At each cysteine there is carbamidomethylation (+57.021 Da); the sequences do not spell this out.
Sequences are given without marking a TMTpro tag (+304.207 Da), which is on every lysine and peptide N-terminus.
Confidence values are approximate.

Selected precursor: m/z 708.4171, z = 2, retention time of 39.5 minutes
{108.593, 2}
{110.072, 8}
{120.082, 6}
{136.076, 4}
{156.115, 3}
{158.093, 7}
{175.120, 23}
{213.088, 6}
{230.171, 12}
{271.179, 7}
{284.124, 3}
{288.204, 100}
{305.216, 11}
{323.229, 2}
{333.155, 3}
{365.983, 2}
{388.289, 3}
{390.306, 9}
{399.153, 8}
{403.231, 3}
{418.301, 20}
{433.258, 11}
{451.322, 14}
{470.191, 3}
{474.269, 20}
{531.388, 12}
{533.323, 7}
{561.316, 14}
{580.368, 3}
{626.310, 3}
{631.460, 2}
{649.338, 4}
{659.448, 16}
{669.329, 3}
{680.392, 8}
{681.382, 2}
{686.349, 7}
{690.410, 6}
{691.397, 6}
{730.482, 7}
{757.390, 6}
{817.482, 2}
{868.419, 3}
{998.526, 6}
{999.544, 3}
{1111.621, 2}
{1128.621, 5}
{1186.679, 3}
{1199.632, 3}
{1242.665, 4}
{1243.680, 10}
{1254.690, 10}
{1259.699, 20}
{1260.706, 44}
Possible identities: {"LLQAPDADLR": "99%"}
PTMs: only the fixed ones
Elemental formula: C56[13C]7H107N15[15N]2O19
Monoisotopic mass: 1414.8105 Da
Backbone bonds with an ion: 8 of 9
From protein: VPS10 domain-containing receptor SorCS1 (Sorcs1, Q9JLC4)
Residues: 503-512
Organism: Mus musculus
Order not fixed by the main ion series: P5-D6
Ion assignments: y2 (288.204) | y1 (175.120) | b1 (418.301) | y4 (474.269) | b3 (659.448) | b2 (531.388) | intact tag (305.216) | a1 (390.306) | int. PDAD (399.153) | y2-NH3 (271.179) | y1-NH3 (158.093) | y6 (686.349) | b4 (730.482) | y7 (757.390) | y9 (998.526) | int. PD (213.088) | b8 (1128.621) | y3 (403.231) | y8-NH3 (868.419) | int. APD (284.124) | y6-NH3 (669.329)

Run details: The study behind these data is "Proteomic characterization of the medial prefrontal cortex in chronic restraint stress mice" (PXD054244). Organism(s): Mus musculus. Experimental condition: material: medial prefrontal cortex. Peptides were produced with trypsin as the protease. For these measurements the instrument was Orbitrap Fusion Lumos.